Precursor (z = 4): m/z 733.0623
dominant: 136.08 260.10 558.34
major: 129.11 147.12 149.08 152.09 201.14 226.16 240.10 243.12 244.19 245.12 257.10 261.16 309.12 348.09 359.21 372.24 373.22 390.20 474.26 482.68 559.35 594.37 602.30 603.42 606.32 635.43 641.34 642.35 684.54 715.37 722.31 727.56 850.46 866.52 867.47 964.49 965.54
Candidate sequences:
1. MQVDQEEPHTEEQQQQPQT[+79.9663]PAENK, firm, 99%
Monoisotopic mass: 2928.2233 Da
Protein: Heat shock 70 kDa protein 4 (Hspa4, Q61316)
Residues: 522-545
Species: Mus musculus
Neutral mass: 2928.220 Da
Order not shown by the fragments: M1-Q2, E6-E12, P17-T19, P20-A21
Assignments:
mz,ion
129.11,y1-H2O
147.12,y1
243.12,b2-NH3 or y2-H2O
260.10,b2
261.16,y2
359.21,b3
372.24,y3-H2O
390.20,y3
474.26,b4
482.68,y8++
558.34,y5
559.35,y5 isotope
602.30,b5
641.34,y6-H3PO4
642.35,y6-H3PO4 isotope
722.31,y6-NH3
727.56,b12++
850.46,y7-NH3
866.52,y8-H3PO4
964.49,y8
965.54,y8 isotope

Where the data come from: The sample comes from Mus musculus. The instrument was Orbitrap Fusion Lumos. Fragments were measured at unit resolution, so match them within 0.5 m/z.